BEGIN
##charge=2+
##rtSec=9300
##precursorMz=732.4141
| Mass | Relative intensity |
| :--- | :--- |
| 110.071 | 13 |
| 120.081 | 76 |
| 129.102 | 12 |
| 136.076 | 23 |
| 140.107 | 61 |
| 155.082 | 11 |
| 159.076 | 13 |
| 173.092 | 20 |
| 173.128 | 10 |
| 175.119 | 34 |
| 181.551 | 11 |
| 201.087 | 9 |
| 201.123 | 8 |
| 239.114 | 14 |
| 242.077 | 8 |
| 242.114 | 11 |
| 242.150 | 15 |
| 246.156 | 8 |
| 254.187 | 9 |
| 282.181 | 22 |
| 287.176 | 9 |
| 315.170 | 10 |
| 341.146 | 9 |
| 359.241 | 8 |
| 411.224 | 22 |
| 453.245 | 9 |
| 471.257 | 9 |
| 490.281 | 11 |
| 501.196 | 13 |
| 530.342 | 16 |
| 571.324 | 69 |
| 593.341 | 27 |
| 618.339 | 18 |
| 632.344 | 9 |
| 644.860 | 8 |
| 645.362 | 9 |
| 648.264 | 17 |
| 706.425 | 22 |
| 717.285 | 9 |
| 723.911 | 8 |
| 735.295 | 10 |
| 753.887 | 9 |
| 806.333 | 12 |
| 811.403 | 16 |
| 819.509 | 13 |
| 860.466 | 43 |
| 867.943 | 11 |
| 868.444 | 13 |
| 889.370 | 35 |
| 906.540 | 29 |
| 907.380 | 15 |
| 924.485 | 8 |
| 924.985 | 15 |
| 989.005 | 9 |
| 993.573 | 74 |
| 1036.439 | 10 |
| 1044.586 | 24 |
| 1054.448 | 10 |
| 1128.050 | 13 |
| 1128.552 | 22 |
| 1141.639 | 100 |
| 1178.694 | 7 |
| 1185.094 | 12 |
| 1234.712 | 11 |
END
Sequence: TGAGK[Propionyl]SSLISALFR, probability 0.90
Theoretical neutral mass: 1462.8144 Da; Mass error: -0.5 ppm; Intensity explained: 27%; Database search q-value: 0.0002; Source protein: ATP-binding cassette sub-family C member 4 (ABCC4, O15439); Position in protein: 1077-1090; Observed mass: 1462.814 Da
Peak annotations: 175.119 = y1; 593.341 = y5; 706.425 = y6; 819.509 = y7; 906.540 = y8; 993.573 = y9; 1234.712 = y11; 159.076 = b2; 471.257 = b5; 645.362 = b13^2; 644.860 = y12-NH3^2; 453.245 = b5-H2O; 120.081 = F immonium

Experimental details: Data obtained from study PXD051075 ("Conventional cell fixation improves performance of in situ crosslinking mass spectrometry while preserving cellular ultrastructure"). Organisms in this study: Escherichia coli and Homo sapiens. The study tests whether pre-fixing cells with 4% formaldehyde, optionally followed by Triton X-100 permeabilization, preserves cell structure and improves in situ protein labeling and crosslinking for crosslinking mass spectrometry. These runs are monovalent NHS-ester labeling experiments in A549 lung carcinoma cells, comparing live cells with formaldehyde-fixed and fixed plus permeabilized cells, to measure the percent of the proteome labeled. Proteolytic enzyme: trypsin. Instrument used: Orbitrap Eclipse. Fragmentation used: HCD.